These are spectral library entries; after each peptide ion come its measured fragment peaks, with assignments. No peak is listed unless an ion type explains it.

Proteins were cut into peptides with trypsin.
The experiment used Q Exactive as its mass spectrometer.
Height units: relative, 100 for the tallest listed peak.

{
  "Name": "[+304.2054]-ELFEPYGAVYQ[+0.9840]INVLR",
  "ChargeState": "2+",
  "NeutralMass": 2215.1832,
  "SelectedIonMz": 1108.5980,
  "x": [136.076,175.119,318.143,389.182,406.258,434.251,501.315,519.341,547.336,614.395,666.405,694.400,795.445,823.444,906.496,1133.617,1296.680,1393.748,1522.803,1669.873,1670.876,1782.953,1912.002,1913.000],
  "RelativeIntensity": [9,26,3,6,10,100,3,14,47,14,10,27,7,36,4,7,7,64,11,13,15,16,14,23],
  "ann": ["imm Y","y1","int PYG","int PYGA","a1","b1","y4","a2","b2","y5","a3","b3","a4","b4","y7","y10","y11","y12","y13","y14","y14 M+1","y15","b14-NH3","b14-NH3 M+1"]
}
Estimated confidence: very strong, 98%

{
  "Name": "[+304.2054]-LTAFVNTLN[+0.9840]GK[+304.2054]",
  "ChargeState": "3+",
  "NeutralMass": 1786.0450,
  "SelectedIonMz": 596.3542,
  "x": [305.211,418.293,451.315,508.336,519.338,590.377,623.361,736.443,737.446,836.514,950.550],
  "RelativeIntensity": [39,52,100,50,23,94,94,24,91,30,17],
  "ann": ["cleaved tag","b1","y1","y2","b2","b3","y3","y4","b4","b5","b6"]
}
Estimated confidence: very strong, 99%

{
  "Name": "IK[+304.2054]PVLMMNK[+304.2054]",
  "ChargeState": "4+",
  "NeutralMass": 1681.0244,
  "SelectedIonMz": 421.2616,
  "x": [104.053,305.207,310.211,371.756,428.298,433.302,441.251,451.313,529.360,546.386,548.329,565.355,629.420,696.400,742.498],
  "RelativeIntensity": [100,43,62,11,8,11,15,51,30,33,16,40,8,14,10],
  "ann": ["imm M","cleaved tag","int PVL","b4^2+","b5^2+","y1-H2O","int PVLM","y1","b2-NH3","b2","y2-NH3","y2","int K[+304.2054]PV","y3","b4"]
}
Estimated confidence: very strong, 99%

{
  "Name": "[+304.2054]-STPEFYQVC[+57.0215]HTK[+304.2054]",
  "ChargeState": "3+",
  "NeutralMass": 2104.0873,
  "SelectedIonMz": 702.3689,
  "x": [101.071,110.071,133.043,136.076,227.102,292.128,298.095,305.210,336.210,374.171,392.242,451.316,475.274,493.289,552.364,689.424,719.385,838.452,849.451,866.453,1029.524],
  "RelativeIntensity": [21,73,15,100,24,18,17,19,16,13,23,41,21,37,53,25,55,12,27,51,20],
  "ann": ["imm Q","imm H","imm C(cam)","imm Y","int PE","int YQ","int C[+57.0215]H","cleaved tag","y3-H2O^2+","int PEF","b1","y1","b2-H2O","b2","y2","y3","b4","a5","y4","b5","b6"]
}
Estimated confidence: very strong, 99%

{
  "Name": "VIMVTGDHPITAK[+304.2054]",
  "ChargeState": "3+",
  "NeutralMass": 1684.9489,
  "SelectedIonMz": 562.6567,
  "x": [104.053,110.072,185.165,213.160,305.209,310.115,411.163,451.315,522.351,622.350,623.406,833.537],
  "RelativeIntensity": [17,61,100,42,12,8,18,27,12,9,19,42],
  "ann": ["imm M","imm H","a2","b2","cleaved tag","int GDH","int TGDH","y1","y2","y9^2+","y3","y5"]
}
Estimated confidence: very strong, 99%